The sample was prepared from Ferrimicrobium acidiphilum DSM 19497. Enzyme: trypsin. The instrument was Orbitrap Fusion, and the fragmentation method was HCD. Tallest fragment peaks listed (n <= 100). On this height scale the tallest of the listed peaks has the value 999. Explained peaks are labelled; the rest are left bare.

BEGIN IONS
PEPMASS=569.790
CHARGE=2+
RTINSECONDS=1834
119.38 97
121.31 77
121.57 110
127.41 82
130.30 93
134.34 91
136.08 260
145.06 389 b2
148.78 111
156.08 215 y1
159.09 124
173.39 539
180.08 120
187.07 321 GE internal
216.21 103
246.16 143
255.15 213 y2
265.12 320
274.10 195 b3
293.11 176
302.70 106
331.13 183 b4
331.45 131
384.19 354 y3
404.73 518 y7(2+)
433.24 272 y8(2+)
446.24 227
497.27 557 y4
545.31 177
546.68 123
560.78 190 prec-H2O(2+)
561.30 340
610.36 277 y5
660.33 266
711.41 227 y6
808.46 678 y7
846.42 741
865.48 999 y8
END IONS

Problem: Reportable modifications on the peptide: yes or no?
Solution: No, there is none to report.

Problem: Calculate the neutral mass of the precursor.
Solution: In daltons, 1137.565, from (m/z − 1.00728) × 2.

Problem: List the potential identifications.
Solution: SGEGPTLLEVH
ID confidence: near certain
Alternative assignments: none in contention

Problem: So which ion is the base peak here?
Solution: At m/z 865.48 the ion is y8, which denotes the last 8 residues (GPTLLEVH), charge 1+.

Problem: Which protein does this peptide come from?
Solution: Acetoin:2,6-dichlorophenolindophenol oxidoreductase subunit alpha (acoA1, A0A0D8FWC0), residues 233 to 243.

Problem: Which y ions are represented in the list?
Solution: y1, y2, y3, y4, y5, y6, y7 and y8.